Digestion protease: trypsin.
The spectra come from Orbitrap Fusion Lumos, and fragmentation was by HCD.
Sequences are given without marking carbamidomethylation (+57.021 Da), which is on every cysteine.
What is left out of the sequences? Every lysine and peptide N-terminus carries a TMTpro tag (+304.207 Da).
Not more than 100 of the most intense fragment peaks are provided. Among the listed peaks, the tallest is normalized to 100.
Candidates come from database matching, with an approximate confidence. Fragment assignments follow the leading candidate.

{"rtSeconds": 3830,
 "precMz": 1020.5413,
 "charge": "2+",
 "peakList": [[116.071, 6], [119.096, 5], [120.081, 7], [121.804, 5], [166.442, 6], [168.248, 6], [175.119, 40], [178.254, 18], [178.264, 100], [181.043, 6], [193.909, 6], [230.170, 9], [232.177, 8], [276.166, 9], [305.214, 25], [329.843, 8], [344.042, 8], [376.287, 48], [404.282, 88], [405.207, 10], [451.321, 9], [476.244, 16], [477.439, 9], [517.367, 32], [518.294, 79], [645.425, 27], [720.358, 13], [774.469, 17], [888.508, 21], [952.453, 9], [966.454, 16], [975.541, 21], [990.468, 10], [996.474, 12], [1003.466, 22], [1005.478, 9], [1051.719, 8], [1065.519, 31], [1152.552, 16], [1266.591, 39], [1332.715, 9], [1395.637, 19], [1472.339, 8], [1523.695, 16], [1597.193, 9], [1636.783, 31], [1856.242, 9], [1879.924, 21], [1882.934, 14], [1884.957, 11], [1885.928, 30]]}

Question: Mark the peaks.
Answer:
404.282 b1
518.294 y4
376.287 a1
175.119 y1
1266.591 y11
517.367 b2
1636.783 y14
1065.519 y9
645.425 b3
305.214 intact tag
975.541 b6
888.508 b5
1395.637 y12
774.469 b4
1523.695 y13
1152.552 y10
720.358 y6
405.207 y3
120.081 imm(F)

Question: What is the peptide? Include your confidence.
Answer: {"VLQENSPTFSDLTER": "90%"}

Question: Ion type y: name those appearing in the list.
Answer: y1, y3, y4, y6, y9, y10, y11, y12, y13 and y14.